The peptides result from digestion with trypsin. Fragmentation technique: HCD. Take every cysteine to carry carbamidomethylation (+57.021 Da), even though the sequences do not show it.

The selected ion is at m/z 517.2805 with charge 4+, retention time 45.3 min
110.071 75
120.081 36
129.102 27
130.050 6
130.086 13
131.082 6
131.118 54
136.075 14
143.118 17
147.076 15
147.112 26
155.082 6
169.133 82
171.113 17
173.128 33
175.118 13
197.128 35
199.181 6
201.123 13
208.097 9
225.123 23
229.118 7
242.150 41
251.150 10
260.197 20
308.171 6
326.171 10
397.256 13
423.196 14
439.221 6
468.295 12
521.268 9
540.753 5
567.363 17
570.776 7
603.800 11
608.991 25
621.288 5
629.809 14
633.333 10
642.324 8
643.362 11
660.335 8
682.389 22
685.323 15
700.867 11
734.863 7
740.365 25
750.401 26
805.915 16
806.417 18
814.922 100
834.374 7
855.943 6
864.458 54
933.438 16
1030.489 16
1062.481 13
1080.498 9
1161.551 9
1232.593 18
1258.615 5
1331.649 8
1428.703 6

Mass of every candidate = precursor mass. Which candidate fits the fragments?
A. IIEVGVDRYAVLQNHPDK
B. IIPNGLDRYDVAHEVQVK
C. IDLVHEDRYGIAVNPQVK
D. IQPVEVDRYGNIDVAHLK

D. b and y ion matches: 3 for A, 2 for B, 2 for C and 12 for D.

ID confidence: high, 99%
Fragment assignments:
mz,ion
110.071,immonium H
129.102,y1-H2O
130.086,y1-NH3
136.075,immonium Y
143.118,int(VA-CO)
147.112,y1
169.133,int(PV-CO)
171.113,int(VA)
197.128,int(PV)
201.123,int(VE-CO)
225.123,b2-NH3
229.118,int(VE)
242.150,b2
251.150,int(HL)
260.197,y2
308.171,int(VAH)
326.171,int(PVE)
397.256,y3
423.196,int(DVAH)
468.295,y4
567.363,y5
608.991,y16+++
682.389,y6
700.867,y12++
750.401,y13++
805.915,y14-H2O++
806.417,y14-NH3++
814.922,y14++
855.943,y15-NH3++
864.458,y15++